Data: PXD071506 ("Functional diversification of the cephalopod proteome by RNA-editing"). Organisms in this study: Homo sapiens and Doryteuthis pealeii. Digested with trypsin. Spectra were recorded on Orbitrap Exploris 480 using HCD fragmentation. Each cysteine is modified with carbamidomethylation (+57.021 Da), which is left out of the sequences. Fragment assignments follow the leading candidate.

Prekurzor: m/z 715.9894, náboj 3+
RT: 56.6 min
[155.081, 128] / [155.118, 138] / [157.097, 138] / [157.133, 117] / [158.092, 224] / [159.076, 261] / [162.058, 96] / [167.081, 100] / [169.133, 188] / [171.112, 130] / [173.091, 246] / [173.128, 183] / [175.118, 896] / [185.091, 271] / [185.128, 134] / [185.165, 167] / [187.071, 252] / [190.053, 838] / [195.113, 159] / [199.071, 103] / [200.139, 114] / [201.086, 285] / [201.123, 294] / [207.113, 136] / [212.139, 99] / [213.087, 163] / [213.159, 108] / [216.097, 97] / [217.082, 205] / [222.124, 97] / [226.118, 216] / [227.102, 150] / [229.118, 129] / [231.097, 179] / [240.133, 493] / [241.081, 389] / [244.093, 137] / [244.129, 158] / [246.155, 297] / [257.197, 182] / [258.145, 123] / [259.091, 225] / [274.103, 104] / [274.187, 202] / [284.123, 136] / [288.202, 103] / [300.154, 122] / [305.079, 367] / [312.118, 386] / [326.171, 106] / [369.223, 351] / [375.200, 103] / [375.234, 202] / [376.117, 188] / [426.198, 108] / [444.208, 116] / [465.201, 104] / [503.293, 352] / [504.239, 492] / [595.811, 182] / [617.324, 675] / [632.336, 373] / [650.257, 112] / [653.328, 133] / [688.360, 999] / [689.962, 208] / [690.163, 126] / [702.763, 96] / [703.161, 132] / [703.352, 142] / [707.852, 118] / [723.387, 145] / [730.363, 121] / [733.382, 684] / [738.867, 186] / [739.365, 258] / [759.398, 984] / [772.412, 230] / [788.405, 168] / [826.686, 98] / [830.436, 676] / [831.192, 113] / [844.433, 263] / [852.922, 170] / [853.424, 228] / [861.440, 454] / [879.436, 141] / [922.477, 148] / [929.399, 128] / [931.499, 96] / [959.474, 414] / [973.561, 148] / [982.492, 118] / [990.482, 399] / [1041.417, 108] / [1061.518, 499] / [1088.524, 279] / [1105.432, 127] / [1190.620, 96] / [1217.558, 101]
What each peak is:
y1: 175.118
y2: 246.155
y3: 375.200
y4: 504.239
y5: 617.324
y6: 688.360
y7: 759.398
y8: 830.436
y9: 959.474
y10: 1088.524
y11: 1217.558
b2: 187.071
b4: 444.208
b9: 929.399
b9++: 465.201
y1-NH3: 158.092
b4-H2O: 426.198
b10-NH3: 1041.417
b12-NH3++: 650.257
a2: 159.076
Top hit: GEKEGNENAEEEAAAIEEAR (prob. 99%)
Molecular formula: C85H136N26O39
Calculated monoisotopic mass: 2144.9458 Da
Precursor mass error: +0.3 ppm
Intensity explained: 31%
Bonds covered: 13 of 19
Residues whose order the peaks leave open: G1-E2, K3-E4, G5-A9